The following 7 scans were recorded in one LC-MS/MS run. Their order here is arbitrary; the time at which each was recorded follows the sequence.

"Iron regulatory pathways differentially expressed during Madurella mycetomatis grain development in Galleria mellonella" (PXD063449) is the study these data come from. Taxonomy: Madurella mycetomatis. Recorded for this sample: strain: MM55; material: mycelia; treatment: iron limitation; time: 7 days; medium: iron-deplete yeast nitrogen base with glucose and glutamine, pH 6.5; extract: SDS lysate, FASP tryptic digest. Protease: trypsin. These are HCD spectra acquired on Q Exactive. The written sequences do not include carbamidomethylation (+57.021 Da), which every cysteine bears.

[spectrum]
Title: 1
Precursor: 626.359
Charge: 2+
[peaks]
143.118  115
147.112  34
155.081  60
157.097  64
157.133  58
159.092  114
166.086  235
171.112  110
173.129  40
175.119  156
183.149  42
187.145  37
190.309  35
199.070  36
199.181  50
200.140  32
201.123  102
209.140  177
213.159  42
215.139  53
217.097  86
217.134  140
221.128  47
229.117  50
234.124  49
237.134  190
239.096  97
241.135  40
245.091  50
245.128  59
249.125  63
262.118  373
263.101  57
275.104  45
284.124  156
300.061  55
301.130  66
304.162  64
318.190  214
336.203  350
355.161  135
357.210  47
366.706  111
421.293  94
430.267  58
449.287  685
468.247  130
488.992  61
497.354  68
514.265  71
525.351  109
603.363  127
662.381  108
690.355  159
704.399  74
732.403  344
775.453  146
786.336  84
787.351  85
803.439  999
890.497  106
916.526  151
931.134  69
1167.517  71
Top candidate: HVVIPGEAIVAF - 99%
Fragment annotation: 803.439 -> b8; 449.287 -> b4; 336.203 -> b3; 732.403 -> b7; 166.086 -> y1; 318.190 -> b3-H2O; 237.134 -> b2; 209.140 -> a2; 284.124 -> internal-PGE; 916.526 -> b9; 355.161 -> internal-PGEA; 468.247 -> internal-PGEAI; 603.363 -> b6; 143.118 -> internal-VA-CO; 366.706 -> b7²⁺; 171.112 -> internal-VA; 421.293 -> a4; 155.081 -> internal-PG; 213.159 -> internal-VI
Retention time: 67.7 min

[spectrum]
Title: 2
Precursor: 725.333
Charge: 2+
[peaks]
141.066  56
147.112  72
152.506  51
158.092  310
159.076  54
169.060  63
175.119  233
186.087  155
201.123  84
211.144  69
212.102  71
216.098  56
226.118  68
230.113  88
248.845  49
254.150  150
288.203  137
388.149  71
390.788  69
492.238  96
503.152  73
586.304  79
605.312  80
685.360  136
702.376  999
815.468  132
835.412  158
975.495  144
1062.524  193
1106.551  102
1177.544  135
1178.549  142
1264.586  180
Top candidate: NASDSCLPLSTER - 99%
Fragment annotation: 702.376 -> y6; 158.092 -> a2; 175.119 -> y1; 1062.524 -> y9; 1264.586 -> y11; 186.087 -> b2; 975.495 -> y8; 1178.549 -> y10 M+1; 685.360 -> y6-NH3; 1177.544 -> y10; 815.468 -> y7; 492.238 -> y4; 201.123 -> internal-LS; 388.149 -> b4; 211.144 -> internal-LP; 169.060 -> b2-NH3; 141.066 -> internal-AS-H2O; 159.076 -> internal-AS
Retention time: 29.5 min

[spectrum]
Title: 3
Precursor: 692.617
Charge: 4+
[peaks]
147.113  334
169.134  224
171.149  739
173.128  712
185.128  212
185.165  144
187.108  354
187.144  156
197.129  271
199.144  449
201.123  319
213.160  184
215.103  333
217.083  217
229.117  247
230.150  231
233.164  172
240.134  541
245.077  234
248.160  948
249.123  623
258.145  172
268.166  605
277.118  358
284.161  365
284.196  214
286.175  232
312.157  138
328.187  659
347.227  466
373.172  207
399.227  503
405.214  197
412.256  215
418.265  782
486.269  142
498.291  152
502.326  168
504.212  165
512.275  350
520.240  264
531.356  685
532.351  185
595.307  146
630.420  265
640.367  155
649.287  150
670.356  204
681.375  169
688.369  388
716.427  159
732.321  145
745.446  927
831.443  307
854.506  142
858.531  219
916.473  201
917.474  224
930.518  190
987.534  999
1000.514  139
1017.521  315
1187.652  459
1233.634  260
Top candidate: FEKPVSIDTIFEKDEMIDVIAVTK - 99%
Fragment annotation: 248.160 -> y2; 745.446 -> y7; 418.265 -> y4; 531.356 -> y5; 328.187 -> internal-IDV; 249.123 -> a2; 240.134 -> internal-EK-H2O; 347.227 -> y3; 688.369 -> b6; 284.161 -> internal-PVS; 277.118 -> b2; 187.108 -> internal-VS; 512.275 -> b13³⁺; 147.113 -> y1; 215.103 -> internal-DV; 201.123 -> y4-NH3²⁺; 1017.521 -> b9; 197.129 -> internal-PV; 630.420 -> y6; 520.240 -> internal-FEKD; 1233.634 -> y11; 229.117 -> internal-ID; 245.077 -> internal-DE; 230.150 -> y2-H2O; 917.474 -> y16-H2O²⁺; 169.134 -> internal-PV-CO; 858.531 -> y8; 217.083 -> internal-DT; 412.256 -> internal-KPVS; 284.196 -> internal-VIA; 185.128 -> internal-IA; 373.172 -> internal-EKD; 670.356 -> b6-H2O; 916.473 -> b8; 405.214 -> b3; 213.160 -> internal-VI; 258.145 -> internal-EK; 681.375 -> y12²⁺; 504.212 -> internal-KDEM; 185.165 -> internal-VI-CO; 1000.514 -> b9-NH3
Retention time: 74.0 min

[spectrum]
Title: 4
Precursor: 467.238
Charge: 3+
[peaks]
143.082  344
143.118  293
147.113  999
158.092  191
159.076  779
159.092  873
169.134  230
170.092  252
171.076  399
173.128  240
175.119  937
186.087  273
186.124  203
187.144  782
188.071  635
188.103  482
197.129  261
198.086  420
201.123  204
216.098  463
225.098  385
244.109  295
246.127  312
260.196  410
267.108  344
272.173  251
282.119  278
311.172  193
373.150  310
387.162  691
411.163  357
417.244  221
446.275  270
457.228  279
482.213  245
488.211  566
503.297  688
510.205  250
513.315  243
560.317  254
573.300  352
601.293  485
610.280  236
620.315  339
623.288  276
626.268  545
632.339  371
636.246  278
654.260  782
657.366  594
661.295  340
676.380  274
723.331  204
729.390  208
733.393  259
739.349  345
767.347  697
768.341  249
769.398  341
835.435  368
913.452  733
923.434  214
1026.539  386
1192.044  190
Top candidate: SANTLGSHEGWIK - 99%
Fragment annotation: 147.113 -> y1; 159.092 -> imm(W); 159.076 -> b2; 913.452 -> y8; 503.297 -> y4; 260.196 -> y2; 1026.539 -> y9; 632.339 -> y5; 411.163 -> internal-GSHE; 769.398 -> y6; 373.150 -> internal-EGW; 457.228 -> y8²⁺; 282.119 -> internal-GSH; 446.275 -> y3; 510.205 -> internal-HEGW
Retention time: 25.3 min

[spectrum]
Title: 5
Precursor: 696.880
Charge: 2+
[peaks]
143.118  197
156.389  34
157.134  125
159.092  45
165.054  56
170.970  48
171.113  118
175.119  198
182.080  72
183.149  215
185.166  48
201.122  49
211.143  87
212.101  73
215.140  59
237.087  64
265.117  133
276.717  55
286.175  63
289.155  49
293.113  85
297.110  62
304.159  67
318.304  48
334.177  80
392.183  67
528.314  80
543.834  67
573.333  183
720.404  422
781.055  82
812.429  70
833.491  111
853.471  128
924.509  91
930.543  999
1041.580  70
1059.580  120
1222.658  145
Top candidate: AVYEPIFGIVER - 99%
Fragment annotation: 930.543 -> y8; 720.404 -> y6; 183.149 -> internal-PI-CO; 175.119 -> y1; 143.118 -> a2; 573.333 -> y5; 1222.658 -> y10; 265.117 -> internal-YE-CO; 1059.580 -> y9; 171.113 -> b2; 833.491 -> y7; 211.143 -> internal-PI; 293.113 -> internal-YE; 528.314 -> internal-PIFGI; 334.177 -> b3; 1041.580 -> y9-H2O; 392.183 -> internal-VYE; 304.159 -> y2
Retention time: 66.9 min

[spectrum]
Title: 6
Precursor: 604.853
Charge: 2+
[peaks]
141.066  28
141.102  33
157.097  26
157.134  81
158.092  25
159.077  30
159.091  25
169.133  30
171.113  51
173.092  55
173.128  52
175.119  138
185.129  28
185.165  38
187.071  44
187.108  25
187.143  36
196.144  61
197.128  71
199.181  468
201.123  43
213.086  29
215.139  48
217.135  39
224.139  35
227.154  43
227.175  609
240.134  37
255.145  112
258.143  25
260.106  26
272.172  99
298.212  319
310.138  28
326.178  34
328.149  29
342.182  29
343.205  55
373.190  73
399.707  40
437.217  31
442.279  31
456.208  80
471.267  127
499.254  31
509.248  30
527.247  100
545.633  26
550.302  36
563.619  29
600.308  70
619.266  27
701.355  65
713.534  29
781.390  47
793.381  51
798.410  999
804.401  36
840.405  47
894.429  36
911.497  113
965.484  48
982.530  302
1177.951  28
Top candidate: LIAIPTEQAPR - 99%
Fragment annotation: 798.410 -> y7; 227.175 -> b2; 199.181 -> a2; 298.212 -> b3; 982.530 -> y9; 175.119 -> y1; 471.267 -> y4; 911.497 -> y8; 255.145 -> y2-NH3; 527.247 -> internal-PTEQA; 272.172 -> y2; 157.134 -> internal-IA-CO; 456.208 -> internal-PTEQ; 600.308 -> y5; 701.355 -> y6; 343.205 -> y3; 781.390 -> y7-NH3; 399.707 -> y7²⁺; 326.178 -> y3-NH3; 328.149 -> internal-PTE; 342.182 -> y6-H2O²⁺; 185.129 -> internal-IA; 310.138 -> internal-PTE-H2O; 158.092 -> y1-NH3
Retention time: 38.6 min

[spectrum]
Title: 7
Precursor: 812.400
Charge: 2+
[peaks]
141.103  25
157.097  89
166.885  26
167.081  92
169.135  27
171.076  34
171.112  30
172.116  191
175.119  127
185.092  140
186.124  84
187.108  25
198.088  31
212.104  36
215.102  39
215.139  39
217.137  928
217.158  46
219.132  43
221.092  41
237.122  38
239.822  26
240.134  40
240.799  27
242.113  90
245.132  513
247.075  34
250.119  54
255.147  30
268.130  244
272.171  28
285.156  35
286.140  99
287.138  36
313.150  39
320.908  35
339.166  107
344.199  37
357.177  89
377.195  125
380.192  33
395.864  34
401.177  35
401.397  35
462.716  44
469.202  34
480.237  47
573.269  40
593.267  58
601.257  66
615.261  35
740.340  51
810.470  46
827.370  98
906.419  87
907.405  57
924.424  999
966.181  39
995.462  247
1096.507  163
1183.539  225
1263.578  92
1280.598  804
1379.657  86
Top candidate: MIVPSTAPSFSEAMR - 99%
Fragment annotation: 924.424 -> y8; 217.137 -> a2; 1280.598 -> y12; 245.132 -> b2; 995.462 -> y9; 268.130 -> internal-PST-H2O; 1183.539 -> y11; 1096.507 -> y10; 185.092 -> internal-PS; 175.119 -> y1; 377.195 -> y3; 286.140 -> internal-PST; 827.370 -> y7; 167.081 -> internal-PS-H2O; 1263.578 -> y12-NH3; 357.177 -> internal-PSTA; 157.097 -> internal-PS-CO; 906.419 -> y8-H2O; 1379.657 -> y13; 593.267 -> y5; 907.405 -> y8-NH3; 740.340 -> y6; 462.716 -> y8²⁺; 344.199 -> b3
Retention time: 54.4 min